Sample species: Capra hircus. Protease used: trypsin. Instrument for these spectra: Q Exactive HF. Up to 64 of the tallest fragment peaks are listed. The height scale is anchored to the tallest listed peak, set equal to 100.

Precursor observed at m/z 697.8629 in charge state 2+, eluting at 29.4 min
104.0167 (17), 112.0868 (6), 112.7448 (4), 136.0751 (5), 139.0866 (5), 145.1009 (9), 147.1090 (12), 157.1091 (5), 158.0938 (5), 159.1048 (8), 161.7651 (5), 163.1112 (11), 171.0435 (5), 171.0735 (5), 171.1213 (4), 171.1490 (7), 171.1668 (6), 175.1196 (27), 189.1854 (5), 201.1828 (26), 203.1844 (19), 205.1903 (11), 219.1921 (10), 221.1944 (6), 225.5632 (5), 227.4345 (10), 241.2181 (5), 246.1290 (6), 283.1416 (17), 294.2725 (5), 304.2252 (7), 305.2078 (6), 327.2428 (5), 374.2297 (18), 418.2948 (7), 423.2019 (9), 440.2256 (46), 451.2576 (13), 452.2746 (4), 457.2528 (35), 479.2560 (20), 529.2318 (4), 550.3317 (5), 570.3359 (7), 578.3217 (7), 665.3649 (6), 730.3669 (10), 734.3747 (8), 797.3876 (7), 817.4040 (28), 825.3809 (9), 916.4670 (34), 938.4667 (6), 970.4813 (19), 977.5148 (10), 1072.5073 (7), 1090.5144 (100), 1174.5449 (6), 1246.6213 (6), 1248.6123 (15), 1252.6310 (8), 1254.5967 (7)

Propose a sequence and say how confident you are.
[+304.2054]-C[+71.0371]VSC[+57.0215]LPGQR 90%

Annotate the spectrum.
imm R-17 at 112.0868, y1-18 at 157.1091, y1-17 at 158.0938, y1 at 175.1196, internal PGQ at 283.1416, y4-17 at 440.2256, a1 at 451.2576, y4 at 457.2528, b1 at 479.2560, a2 at 550.3317, y5 at 570.3359, b2 at 578.3217, b3 at 665.3649, y6 at 730.3669, y7 at 817.4040, b4 at 825.3809, y8 at 916.4670, b5 at 938.4667

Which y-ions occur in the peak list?
y1, y4, y5, y6, y7 and y8.

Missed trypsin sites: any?
Zero.